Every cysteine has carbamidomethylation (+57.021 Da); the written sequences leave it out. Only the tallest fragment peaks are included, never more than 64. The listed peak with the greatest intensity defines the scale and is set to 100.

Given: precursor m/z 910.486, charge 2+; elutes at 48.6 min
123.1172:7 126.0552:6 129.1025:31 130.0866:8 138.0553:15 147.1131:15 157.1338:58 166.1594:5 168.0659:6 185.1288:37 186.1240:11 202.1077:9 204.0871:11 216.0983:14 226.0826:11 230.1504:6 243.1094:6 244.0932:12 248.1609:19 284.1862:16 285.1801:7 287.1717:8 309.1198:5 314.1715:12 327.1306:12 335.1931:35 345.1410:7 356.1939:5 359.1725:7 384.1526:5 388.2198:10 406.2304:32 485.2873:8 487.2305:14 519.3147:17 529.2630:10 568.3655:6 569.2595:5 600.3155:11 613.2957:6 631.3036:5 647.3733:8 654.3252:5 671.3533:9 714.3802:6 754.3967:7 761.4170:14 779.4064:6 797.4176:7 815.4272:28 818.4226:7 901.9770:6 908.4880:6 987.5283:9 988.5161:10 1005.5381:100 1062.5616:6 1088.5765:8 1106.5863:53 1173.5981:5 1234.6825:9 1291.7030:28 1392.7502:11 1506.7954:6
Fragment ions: 1005.5381 is y9, 157.1338 is a2, 1106.5863 is y10, 185.1288 is b2, 335.1931 is y3, 406.2304 is y4, 129.1025 is y1-18, 1291.7030 is y12, 815.4272 is b8, 248.1609 is y2, 519.3147 is y5, 147.1131 is y1, 216.0983 is int. NT, 487.2305 is int. PFNQ, 761.4170 is y7, 314.1715 is b3, 327.1306 is int. ENT-18, 244.0932 is int. EN, 1392.7502 is y13, 186.1240 is int. GK, 226.0826 is int. EN-18, 600.3155 is int. PFNQL, 529.2630 is b5, 388.2198 is y4-18, 988.5161 is y9-17, 1234.6825 is y11, 671.3533 is int. PFNQLA, 987.5283 is y9-18, 287.1717 is int. TGK, 1088.5765 is y10-18, 130.0866 is y1-17, 647.3733 is y6, 797.4176 is b8-18, 359.1725 is int. PFN, 345.1410 is int. ENT, 818.4226 is y15(2+), 243.1094 is int. NQ, 714.3802 is b7, 908.4880 is y8, 901.9770 is precursor-17(2+), 1506.7954 is y14, 230.1504 is y2-18, 569.2595 is b6-17, 1173.5981 is b11, 356.1939 is int. NQL
Peptide matches:
* AIENTGKTPFNQLASTK	99%
Mods: none
Molecular formula: C79H130N22O27
Bond coverage: 15 of 16
Neutral mass: 1818.957 Da
Residues the ladder does not order: A1-I2

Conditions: The protease used was trypsin. MS2 spectra: HCD, acquired on Orbitrap Fusion Lumos.